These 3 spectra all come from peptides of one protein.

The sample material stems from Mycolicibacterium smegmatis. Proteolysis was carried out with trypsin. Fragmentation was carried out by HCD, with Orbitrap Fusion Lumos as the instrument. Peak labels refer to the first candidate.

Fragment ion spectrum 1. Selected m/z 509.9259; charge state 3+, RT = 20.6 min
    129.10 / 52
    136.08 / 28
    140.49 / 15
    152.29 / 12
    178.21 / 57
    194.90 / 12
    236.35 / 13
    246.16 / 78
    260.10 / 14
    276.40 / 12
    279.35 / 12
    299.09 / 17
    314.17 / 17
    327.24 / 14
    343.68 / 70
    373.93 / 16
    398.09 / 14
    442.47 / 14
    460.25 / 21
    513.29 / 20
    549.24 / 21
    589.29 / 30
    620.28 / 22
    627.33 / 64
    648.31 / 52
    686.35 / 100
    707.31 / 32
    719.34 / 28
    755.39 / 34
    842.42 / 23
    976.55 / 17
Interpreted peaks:
| m/z | ion |
|---|---|
| 246.16 | y2 +AR |
| 460.25 | y4 +VD |
| 589.29 | y5 +E |
| 686.35 | y6 +P |
| 343.68 | y6++ |
| 513.29 | b4 |
| 627.33 | b5 +N |
| 314.17 | b5++ |
| 755.39 | b7 +AG |
| 842.42 | b8 +S |
Top candidate: RVWANAGSPEVDAR (prob. 99%)

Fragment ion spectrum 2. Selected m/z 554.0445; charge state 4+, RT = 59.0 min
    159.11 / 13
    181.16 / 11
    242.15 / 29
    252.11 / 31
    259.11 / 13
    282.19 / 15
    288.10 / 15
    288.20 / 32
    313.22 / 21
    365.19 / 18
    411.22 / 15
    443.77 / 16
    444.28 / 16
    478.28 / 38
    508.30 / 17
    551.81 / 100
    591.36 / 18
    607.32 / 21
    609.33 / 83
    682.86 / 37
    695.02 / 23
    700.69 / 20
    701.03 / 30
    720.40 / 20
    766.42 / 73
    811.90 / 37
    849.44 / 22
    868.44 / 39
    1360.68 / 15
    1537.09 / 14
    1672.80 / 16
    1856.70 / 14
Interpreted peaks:
| m/z | ion |
|---|---|
| 288.20 | y2 +LR |
| 443.77 | y7++ |
| 508.30 | y8++ +E |
| 551.81 | y9++ +S |
| 609.33 | y10++ +D |
| 682.86 | y11++ +F |
| 811.90 | y13++ +EE |
| 868.44 | y14++ +L |
| 700.69 | y18+++ |
| 365.19 | b4 |
| 478.28 | b5 +L |
| 591.36 | b6 +L |
| 720.40 | b7 +E |
| 849.44 | b8 +E |
| 252.11 | internal GGH |
| 444.28 | y7++ isotope |
| 701.03 | y18+++ isotope |
Top candidate: IGGHLLEEFDSELTRVELR (prob. 99%)

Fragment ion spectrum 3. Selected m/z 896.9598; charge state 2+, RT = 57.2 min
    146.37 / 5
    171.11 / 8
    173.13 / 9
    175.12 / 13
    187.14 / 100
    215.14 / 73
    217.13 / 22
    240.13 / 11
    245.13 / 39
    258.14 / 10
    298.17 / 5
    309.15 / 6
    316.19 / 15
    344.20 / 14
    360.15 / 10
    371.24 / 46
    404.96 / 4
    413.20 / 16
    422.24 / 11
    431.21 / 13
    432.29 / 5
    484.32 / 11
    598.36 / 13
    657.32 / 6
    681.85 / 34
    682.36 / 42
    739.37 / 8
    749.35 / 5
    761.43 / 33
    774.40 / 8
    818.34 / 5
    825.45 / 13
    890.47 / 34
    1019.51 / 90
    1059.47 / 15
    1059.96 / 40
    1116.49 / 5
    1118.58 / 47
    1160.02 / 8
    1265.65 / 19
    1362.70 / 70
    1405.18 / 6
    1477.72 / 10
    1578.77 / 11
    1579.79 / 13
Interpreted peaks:
| m/z | ion |
|---|---|
| 175.12 | y1 +R |
| 371.24 | y3 +PV |
| 484.32 | y4 +L |
| 598.36 | y5 +N |
| 761.43 | y6 +Y |
| 890.47 | y7 +E |
| 1019.51 | y8 +E |
| 1118.58 | y9 +V |
| 1265.65 | y10 +F |
| 1362.70 | y11 +P |
| 681.85 | y11++ |
| 1477.72 | y12 +D |
| 739.37 | y12++ |
| 1578.77 | y13 +T |
| 215.14 | b2 +TL |
| 316.19 | b3 +T |
| 431.21 | b4 +D |
| 774.40 | b7 +PFV |
| 298.17 | b3-H2O |
| 413.20 | b4-H2O |
| 657.32 | b6-H2O |
| 187.14 | a2 |
| 217.13 | internal PF-CO |
| 245.13 | internal PF |
| 344.20 | internal PFV |
| 360.15 | internal DPF |
| 682.36 | y11++ isotope |
Top candidate: TLTDPFVEEYNLPVR (prob. 99%)

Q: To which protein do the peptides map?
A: 3-oxoacyl-[acyl-carrier-protein] synthase 2 (MSMEG_4328, A0R0B5).

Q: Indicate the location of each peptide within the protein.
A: TLTDPFVEEYNLPVR (44-58), IGGHLLEEFDSELTRVELR (59-77), RVWANAGSPEVDAR (92-105).

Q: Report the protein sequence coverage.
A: Coverage = 48/417 residues = 12%.